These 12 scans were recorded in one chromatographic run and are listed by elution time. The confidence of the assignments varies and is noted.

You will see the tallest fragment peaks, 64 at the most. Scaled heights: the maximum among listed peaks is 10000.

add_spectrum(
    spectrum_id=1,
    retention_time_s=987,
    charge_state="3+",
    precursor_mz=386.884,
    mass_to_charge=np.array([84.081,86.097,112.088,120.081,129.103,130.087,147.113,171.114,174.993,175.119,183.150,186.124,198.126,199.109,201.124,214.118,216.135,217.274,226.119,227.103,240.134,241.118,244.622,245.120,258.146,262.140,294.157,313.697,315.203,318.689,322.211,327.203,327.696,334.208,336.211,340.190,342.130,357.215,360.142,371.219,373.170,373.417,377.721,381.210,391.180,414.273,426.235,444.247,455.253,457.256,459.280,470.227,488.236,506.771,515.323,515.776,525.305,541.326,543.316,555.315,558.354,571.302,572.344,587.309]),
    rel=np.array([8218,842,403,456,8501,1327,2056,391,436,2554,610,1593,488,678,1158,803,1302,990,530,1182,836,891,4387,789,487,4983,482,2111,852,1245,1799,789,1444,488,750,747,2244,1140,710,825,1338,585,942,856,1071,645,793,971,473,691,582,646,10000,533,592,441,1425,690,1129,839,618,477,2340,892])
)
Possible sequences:
* KEVSKVPEDK (confidence 99%)
Elemental formula: C50H87N13O18 | Intensity explained: 71% | Bond coverage: 9 of 9 | Precursor neutral mass: 1157.630 Da
Marked peaks: y(4) (488.236); y(1)-H2O (129.103); K-NH3 immonium (84.081); y(2) (262.140); y(4)^2+ (244.622); b(5) (572.344); internal PED (342.130); y(1) (147.113); b(6)-NH3^2+ (327.696); y(3)-H2O (373.170); y(1)-NH3 (130.087); internal SK (216.135); internal PE (227.103); b(3) (357.215); y(3) (391.180); b(4) (444.247); y(5) (587.309); b(2)-NH3 (241.118); parent-NH3^3+ (381.210); internal VSK (315.203); b(5)-NH3 (555.315); b(2)-H2O (240.134); b(4)-H2O (426.235); b(6)-H2O^2+ (327.203); b(6)^2+ (336.211); b(3)-NH3 (340.190); internal PE-CO (199.109); y(4)-H2O (470.227); internal VSKV (414.273); b(9)^2+ (506.771); internal SK-H2O (198.126); b(2) (258.146); y(5)^2+ (294.157); y(9)^2+ (515.776)

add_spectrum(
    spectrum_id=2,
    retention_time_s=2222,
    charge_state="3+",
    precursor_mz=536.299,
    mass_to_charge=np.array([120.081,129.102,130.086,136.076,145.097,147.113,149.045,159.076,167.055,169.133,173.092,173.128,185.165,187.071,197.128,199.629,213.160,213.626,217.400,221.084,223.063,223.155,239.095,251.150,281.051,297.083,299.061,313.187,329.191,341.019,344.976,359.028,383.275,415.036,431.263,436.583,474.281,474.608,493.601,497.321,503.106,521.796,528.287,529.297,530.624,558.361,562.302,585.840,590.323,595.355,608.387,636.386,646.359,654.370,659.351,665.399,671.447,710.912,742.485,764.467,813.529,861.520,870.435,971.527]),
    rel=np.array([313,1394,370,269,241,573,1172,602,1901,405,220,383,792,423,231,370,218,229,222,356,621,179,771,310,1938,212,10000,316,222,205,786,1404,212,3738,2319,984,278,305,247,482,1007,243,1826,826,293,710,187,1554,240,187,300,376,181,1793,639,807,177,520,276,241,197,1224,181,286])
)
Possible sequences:
* DALHLGFAREPRPK (confidence 90%)
Elemental formula: C72H115N23O19 | Intensity explained: 20% | Bond coverage: 6 of 13 | Precursor neutral mass: 1605.875 Da
Marked peaks: y(11)^2+ (654.370); y(10)^2+ (585.840); y(1)-H2O (129.102); y(11)^3+ (436.583); y(9)^2+ (529.297); a(2) (159.076); y(1) (147.113); y(12)^2+ (710.912); y(4) (497.321); b(2) (187.071); y(1)-NH3 (130.086); F immonium (120.081); parent-NH3^3+ (530.624)

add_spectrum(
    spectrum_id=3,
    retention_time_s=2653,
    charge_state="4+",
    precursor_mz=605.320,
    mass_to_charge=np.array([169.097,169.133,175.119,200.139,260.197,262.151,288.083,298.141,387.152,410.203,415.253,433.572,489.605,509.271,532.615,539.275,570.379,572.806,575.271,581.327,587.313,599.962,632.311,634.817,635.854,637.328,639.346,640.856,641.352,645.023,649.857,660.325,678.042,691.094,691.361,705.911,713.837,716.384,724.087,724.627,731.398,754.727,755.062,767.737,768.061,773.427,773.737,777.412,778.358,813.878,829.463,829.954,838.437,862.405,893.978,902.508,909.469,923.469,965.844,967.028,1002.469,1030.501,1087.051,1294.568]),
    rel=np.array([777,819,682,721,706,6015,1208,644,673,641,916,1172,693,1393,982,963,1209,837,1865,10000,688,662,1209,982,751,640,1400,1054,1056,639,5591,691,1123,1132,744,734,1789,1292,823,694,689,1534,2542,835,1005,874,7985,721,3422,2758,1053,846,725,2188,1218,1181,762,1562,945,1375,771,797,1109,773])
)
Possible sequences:
* VGDDVEFEVSSDRRTGKPIAIK (confidence 90%)
Elemental formula: C104H172N30O36 | Intensity explained: 24% | Bond coverage: 8 of 21 | Precursor neutral mass: 2417.251 Da
Marked peaks: y(21)^3+ (773.737); y(20)^3+ isotope (755.062); y(20)^3+ (754.727); y(17)^2+ (967.028); y(19)^3+ (716.384); y(10)^2+ (570.379); internal GDD (288.083); y(16)^2+ (902.508); y(18)^3+ (678.042); y(13)-H2O^2+ (705.911); y(2) (260.197); b(4) (387.152); y(17)^3+ (645.023)

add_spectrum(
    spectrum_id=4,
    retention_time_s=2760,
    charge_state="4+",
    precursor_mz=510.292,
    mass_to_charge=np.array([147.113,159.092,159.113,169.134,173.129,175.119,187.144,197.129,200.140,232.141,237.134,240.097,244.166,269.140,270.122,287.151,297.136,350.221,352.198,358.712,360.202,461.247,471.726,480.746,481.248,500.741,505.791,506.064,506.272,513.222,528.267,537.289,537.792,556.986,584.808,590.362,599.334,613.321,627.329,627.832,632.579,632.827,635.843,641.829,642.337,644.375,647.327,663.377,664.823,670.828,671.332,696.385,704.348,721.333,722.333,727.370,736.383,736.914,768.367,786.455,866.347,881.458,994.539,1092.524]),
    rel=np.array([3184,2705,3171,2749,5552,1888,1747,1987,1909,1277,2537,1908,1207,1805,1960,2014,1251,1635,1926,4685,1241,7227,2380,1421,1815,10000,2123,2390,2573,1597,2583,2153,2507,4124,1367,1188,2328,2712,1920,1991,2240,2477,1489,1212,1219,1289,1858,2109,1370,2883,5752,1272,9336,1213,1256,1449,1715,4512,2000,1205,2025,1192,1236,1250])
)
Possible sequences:
* QQLPVFKHRDSIVETLK (confidence 90%)
Elemental formula: C92H152N26O26 | Intensity explained: 17% | Bond coverage: 6 of 16 | Precursor neutral mass: 2037.139 Da
Marked peaks: y(12)^2+ (736.914); y(14)^3+ (556.986); y(1) (147.113); y(4)-NH3^2+ (237.134); y(10)^2+ (599.334); parent-H2O^4+ (505.791); y(11)^2+ (663.377); b(3)-H2O (352.198); b(2)-NH3 (240.097); y(13)^2+ (786.455)
Looks chimeric with: QWGWTQGR, 2+, precursor 509.75. Ions: y(1) (175.119); y(2) (232.141); y(3) (360.202); y(4) (461.247); y(5) (647.327); y(6) (704.348)

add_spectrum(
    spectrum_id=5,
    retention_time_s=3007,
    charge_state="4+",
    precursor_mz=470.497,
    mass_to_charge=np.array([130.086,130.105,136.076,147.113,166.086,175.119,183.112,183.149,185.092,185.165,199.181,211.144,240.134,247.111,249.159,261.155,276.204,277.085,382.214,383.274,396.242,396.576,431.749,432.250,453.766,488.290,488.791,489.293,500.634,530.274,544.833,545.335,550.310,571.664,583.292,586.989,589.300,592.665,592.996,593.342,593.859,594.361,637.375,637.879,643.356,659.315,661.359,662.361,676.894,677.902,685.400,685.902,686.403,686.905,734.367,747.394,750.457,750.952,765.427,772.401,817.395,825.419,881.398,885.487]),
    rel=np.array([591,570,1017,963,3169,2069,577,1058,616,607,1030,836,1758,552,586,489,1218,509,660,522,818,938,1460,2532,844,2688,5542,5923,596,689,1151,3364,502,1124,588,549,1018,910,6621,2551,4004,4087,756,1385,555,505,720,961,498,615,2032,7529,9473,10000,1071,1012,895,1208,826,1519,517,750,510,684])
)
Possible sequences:
* LIRLMEEIM[+15.9949]SEKENK (confidence 90%)
Elemental formula: C79H139N21O27S2 | Intensity explained: 6% | Bond coverage: 7 of 14 | Precursor neutral mass: 1877.959 Da
Marked peaks: y(6) (734.367); a(2) (199.181); y(14)^3+ (589.300); y(1) (147.113); b(7) (885.487); y(1)-NH3 (130.086); b(3) (383.274); y(7) (881.398); y(2) (261.155)

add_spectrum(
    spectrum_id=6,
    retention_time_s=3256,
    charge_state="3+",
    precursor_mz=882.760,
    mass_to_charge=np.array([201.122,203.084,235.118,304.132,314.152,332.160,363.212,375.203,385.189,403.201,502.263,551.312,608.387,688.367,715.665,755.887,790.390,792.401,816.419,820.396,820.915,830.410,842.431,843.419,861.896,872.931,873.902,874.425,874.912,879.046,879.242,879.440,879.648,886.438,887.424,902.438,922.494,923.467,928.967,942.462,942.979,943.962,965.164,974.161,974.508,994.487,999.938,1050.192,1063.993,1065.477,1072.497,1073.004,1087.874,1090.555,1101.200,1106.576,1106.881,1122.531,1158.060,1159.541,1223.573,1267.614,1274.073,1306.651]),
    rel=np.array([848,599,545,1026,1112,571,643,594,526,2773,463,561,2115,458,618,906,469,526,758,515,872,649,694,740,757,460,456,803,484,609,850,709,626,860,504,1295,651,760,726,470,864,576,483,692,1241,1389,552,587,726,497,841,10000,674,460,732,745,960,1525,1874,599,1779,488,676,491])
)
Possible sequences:
* VTMAVPEDLREACSNENVHKEFK (confidence 90%)
Elemental formula: C112H180N32O38S2 | Intensity explained: 46% | Bond coverage: 8 of 22 | Precursor neutral mass: 2645.258 Da
Marked peaks: y(18)^2+ (1073.004); b(4) (403.201); y(20)^2+ (1158.060); y(21)^2+ (1223.573); y(19)^2+ (1122.531); y(15)^2+ (902.438); b(3)-H2O (314.152); internal TMA (304.132); b(2) (201.122); y(18)-H2O^2+ (1063.993); y(22)^2+ (1274.073); internal MA (203.084); a(4) (375.203); b(3) (332.160); y(4) (551.312); b(4)-H2O (385.189); b(5) (502.263); y(5) (688.367)

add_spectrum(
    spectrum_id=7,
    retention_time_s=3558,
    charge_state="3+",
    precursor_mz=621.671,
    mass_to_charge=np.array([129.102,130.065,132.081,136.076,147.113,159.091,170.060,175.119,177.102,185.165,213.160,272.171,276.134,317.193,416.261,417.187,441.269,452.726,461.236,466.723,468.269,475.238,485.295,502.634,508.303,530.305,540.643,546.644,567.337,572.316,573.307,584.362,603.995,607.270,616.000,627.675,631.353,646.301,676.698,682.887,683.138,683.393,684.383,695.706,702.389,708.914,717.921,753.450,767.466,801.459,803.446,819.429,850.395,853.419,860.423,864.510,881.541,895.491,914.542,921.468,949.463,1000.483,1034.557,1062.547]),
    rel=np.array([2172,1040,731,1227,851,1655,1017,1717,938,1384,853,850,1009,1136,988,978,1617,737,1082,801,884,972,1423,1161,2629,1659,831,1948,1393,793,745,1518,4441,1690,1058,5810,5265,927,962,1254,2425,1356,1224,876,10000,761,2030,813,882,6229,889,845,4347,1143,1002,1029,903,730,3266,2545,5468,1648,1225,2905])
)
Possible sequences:
* GFRNGNFGVLVATNVAAR (confidence 99%)
Elemental formula: C82H131N27O23 | Intensity explained: 49% | Bond coverage: 11 of 17 | Precursor neutral mass: 1861.991 Da
Marked peaks: y(7) (702.389); y(8) (801.459); b(9) (949.463); y(6) (631.353); b(8) (850.395); y(9) (914.542); b(10) (1062.547); a(9) (921.468); y(1) (175.119); y(5) (530.305); internal VL-CO (185.165); a(10) (1034.557); y(7)-H2O (684.383); y(3) (317.193); parent-NH3^3+ (616.000); y(4) (416.261); b(8)-NH3^2+ (417.187); b(4) (475.238); a(2) (177.102); b(6) (646.301); internal VL (213.160); b(9)-NH3^2+ (466.723)

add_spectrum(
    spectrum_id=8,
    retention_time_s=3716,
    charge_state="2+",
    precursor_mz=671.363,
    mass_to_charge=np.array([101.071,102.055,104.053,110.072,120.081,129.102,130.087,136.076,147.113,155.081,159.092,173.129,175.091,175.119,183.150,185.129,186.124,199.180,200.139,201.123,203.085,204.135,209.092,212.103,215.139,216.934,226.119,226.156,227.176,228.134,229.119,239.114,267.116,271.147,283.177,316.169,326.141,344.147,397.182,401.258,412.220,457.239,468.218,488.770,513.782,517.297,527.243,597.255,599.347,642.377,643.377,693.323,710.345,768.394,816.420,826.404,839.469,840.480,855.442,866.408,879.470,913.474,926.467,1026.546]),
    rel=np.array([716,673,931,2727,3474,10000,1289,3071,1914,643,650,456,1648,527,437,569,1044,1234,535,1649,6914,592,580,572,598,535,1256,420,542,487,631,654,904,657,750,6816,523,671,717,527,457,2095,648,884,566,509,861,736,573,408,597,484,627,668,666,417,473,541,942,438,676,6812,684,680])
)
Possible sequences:
* MALLPNNAAELGK (confidence 99%)
Elemental formula: C58H100N16O18S | Intensity explained: 53% | Bond coverage: 7 of 12 | Precursor neutral mass: 1340.711 Da
Marked peaks: y(1)-H2O (129.102); b(2) (203.085); b(3) (316.169); y(9) (913.474); y(9)^2+ (457.239); y(1) (147.113); a(2) (175.091); y(1)-NH3 (130.087); y(2)-H2O (186.124); M immonium (104.053); internal PNNA (397.182); E immonium (102.055); y(8) (816.420); internal PNNAA (468.218); y(2) (204.135); y(10)^2+ (513.782); y(5) (517.297)

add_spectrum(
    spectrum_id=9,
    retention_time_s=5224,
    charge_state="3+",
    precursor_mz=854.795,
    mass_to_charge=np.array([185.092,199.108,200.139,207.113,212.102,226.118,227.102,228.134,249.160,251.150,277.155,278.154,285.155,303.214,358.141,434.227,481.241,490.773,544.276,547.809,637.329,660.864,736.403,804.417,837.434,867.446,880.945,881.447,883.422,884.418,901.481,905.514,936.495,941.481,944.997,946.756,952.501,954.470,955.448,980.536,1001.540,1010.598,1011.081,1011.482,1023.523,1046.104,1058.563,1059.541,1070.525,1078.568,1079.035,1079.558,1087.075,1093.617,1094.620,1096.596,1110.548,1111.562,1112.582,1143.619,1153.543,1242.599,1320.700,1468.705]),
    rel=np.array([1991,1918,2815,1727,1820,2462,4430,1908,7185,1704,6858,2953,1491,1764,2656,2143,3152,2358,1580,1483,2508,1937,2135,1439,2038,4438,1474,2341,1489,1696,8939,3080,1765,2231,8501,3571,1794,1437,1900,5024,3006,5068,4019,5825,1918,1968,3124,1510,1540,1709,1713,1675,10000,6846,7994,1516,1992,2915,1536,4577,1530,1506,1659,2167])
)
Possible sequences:
* LYIGNLSPAVTADDLRQLFGDRK (confidence 90%)
Elemental formula: C114H184N32O35 | Intensity explained: 31% | Bond coverage: 7 of 22 | Precursor neutral mass: 2561.363 Da
Marked peaks: y(20)^2+ (1087.075); y(16)^2+ (901.481); y(17)^2+ (944.997); a(2) (249.160); b(2) (277.155); y(21)^2+ (1143.619); y(19)^2+ (1058.563); y(18)^2+ (1001.540); y(2) (303.214); y(20)-NH3^2+ (1078.568); b(5)-NH3 (544.276); internal IGN (285.155)
Looks chimeric with: THLRDMIILPEMVGSMVGVYNGK, 3+, precursor 854.11. Ions: y(4) (481.241); y(6) (637.329); y(7) (736.403); b(7) (867.446); y(9) (954.470); b(8) (980.536); b(9) (1093.617)

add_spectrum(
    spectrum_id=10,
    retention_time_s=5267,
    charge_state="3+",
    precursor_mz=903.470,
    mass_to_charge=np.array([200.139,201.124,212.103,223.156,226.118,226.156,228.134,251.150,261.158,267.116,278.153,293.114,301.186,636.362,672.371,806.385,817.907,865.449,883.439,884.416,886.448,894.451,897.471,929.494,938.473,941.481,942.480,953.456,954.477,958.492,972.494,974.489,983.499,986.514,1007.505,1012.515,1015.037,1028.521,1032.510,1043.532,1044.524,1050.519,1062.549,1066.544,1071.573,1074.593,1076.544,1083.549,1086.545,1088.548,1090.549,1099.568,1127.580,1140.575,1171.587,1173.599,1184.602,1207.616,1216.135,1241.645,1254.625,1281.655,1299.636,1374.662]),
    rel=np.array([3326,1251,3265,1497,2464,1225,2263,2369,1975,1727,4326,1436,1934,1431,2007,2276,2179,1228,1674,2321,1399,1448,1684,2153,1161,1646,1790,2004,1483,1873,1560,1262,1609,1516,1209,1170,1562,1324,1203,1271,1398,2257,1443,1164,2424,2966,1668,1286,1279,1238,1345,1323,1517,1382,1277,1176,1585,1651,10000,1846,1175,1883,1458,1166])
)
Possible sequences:
* LSGFLRTLADQLEGREELLSSDMK (confidence 90%)
Elemental formula: C116H194N32O40S | Intensity explained: 28% | Bond coverage: 8 of 23 | Precursor neutral mass: 2707.388 Da
Marked peaks: b(22)^2+ (1216.135); y(2) (278.153); b(10) (1074.593); b(19)^2+ (1071.573); y(14)^2+ (817.907); b(23)^2+ (1281.655); b(17)^2+ (958.492); parent-H2O^3+ (897.471); y(10) (1207.616); b(18)^2+ (1015.037); b(2) (201.124); y(22)^2+ (1254.625)

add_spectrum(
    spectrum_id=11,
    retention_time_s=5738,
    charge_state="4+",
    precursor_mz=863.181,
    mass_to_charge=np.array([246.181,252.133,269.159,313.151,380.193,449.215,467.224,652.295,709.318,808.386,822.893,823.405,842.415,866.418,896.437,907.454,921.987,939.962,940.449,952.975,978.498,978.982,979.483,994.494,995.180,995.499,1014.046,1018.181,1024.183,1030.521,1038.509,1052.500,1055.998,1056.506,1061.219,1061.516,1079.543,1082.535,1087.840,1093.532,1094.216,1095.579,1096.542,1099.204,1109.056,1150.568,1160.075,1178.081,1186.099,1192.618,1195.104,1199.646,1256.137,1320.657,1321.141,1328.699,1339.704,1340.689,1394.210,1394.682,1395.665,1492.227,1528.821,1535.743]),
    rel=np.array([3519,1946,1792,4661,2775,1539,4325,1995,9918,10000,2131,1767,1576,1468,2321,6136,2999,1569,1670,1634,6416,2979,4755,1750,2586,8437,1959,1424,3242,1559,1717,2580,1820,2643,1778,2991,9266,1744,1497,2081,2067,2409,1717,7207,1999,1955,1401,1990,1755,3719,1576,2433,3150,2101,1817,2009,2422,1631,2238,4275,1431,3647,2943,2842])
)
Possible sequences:
* GPPQSPVFEGVYNNSRMLHFLTAVVGSTCDVK (confidence 99%)
Elemental formula: C153H237N41O46S2 | Intensity explained: 63% | Bond coverage: 19 of 31 | Precursor neutral mass: 3448.695 Da
Marked peaks: y(8) (808.386); y(7) (709.318); y(11) (1079.543); y(30)^3+ (1099.204); y(10) (978.498); y(9) (907.454); b(18)-NH3^2+ isotope (979.483); internal PQS (313.151); b(5) (467.224); y(12) (1192.618); y(27)^2+ (1492.227); y(2) (246.181); y(28)^3+ (1024.183); y(23)^2+ (1256.137); y(11)-H2O (1061.516); b(18)-NH3^2+ (978.982); y(28)^2+ (1535.743); b(4) (380.193); b(19)^2+ isotope (1056.506); y(27)^3+ (995.180); y(13) (1339.704); y(25)^2+ (1394.210); y(24)^2+ (1320.657); y(6) (652.295); y(21)^2+ (1178.081); parent^3+ (1150.568); b(3) (252.133); b(19)^2+ (1055.998); b(21)^2+ (1186.099); y(20)^2+ (1096.542); b(29)^3+ (1030.521); b(5)-H2O (449.215)

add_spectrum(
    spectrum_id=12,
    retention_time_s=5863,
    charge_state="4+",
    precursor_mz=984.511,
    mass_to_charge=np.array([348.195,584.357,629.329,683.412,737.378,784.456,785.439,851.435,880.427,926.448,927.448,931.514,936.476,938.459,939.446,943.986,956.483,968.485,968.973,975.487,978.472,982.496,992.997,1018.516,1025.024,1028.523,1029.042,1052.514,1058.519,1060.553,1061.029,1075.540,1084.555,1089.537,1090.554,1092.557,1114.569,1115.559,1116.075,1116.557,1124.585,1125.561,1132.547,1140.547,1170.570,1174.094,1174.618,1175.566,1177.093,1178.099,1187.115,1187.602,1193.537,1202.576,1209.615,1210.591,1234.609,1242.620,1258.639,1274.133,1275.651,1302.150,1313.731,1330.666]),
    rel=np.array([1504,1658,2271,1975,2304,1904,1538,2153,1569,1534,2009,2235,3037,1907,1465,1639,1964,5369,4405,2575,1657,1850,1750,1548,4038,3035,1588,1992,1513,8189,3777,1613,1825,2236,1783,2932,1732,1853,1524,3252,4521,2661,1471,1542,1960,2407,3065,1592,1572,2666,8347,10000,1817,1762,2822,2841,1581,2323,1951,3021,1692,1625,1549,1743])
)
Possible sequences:
* SRGIGIVTFEQSIEAVQAISM[+15.9949]FNGQLLFDRPMHVK (confidence 70%)
* SRGIGIVTFEQSIEAVQAISMFNGQLLFDRPM[+15.9949]HVK (confidence 20%)
Localization is not certain.
Precursor neutral mass: 3934.015 Da
Marked peaks, taking the likeliest candidate: y(18)^2+ (1060.553); y(16)^2+ (968.485); y(19)^2+ (1124.585); y(17)^2+ (1025.024); y(31)^3+ (1174.618); y(16)-CH4SO^2+ (936.476); y(22)^2+ (1274.133); y(19)-CH4SO^2+ (1092.557); y(21)^2+ (1209.615); y(9)-NH3 (1125.561); y(20)^2+ (1174.094); b(12)-H2O^2+ (629.329); b(9) (931.514); y(14)^2+ (851.435); b(7) (683.412); b(12)-NH3 (1258.639); b(8) (784.456); y(19)-H2O^2+ (1115.559); y(23)^2+ (1330.666); b(12) (1275.651); b(6) (584.357); b(18)^2+ (943.986); y(19)-NH3^2+ (1116.075)

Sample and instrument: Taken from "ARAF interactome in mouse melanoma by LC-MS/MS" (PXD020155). The sample was prepared from Mus musculus. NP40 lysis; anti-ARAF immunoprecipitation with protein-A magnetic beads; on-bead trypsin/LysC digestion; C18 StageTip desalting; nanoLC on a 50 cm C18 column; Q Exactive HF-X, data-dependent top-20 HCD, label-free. The sample: strain: NRAS-mutated mouse melanoma cells; material: cultured melanoma cells; medium: HAM F-12 with 10% fetal bovine serum; extract: anti-ARAF immunoprecipitation, on-bead tryptic digest. The peptides come from proteins digested with trypsin. Fragmentation by HCD; spectra measured on Q Exactive HF-X.